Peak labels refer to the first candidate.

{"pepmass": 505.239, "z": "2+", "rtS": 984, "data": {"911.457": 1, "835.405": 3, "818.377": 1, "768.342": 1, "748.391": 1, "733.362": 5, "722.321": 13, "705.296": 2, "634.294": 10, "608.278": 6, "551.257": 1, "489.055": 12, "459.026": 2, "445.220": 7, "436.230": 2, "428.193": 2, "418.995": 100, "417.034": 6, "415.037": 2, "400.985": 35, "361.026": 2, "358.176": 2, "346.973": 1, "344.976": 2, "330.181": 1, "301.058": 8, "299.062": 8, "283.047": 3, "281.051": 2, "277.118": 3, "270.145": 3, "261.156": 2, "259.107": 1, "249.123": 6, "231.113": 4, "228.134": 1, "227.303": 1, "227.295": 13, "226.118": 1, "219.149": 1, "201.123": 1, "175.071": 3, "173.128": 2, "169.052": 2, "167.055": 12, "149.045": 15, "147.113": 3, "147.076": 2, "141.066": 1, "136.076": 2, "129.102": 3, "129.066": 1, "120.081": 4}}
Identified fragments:
436.23	y3
551.26	y4
608.28	y5
722.32	y6
835.41	y7
175.07	b2
705.30	y6-NH3
818.38	y7-NH3
270.15	b3-H2O
147.08	a2
120.08	F immonium
Best hit: SSLNGDNFR
Estimated probability: 90%
Chemical formula: C41H64N14O16; Calculated mass: 1008.4625 Da; Matched intensity: 12%; Backbone bonds with an ion: 5 of 8; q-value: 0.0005; Precursor neutral mass: 1008.463 Da

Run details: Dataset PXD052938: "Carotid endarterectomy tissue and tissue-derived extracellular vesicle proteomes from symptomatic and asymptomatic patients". Sample organism: Homo sapiens. Cleavage enzyme: trypsin. Measured on Orbitrap Exploris 480 (HCD).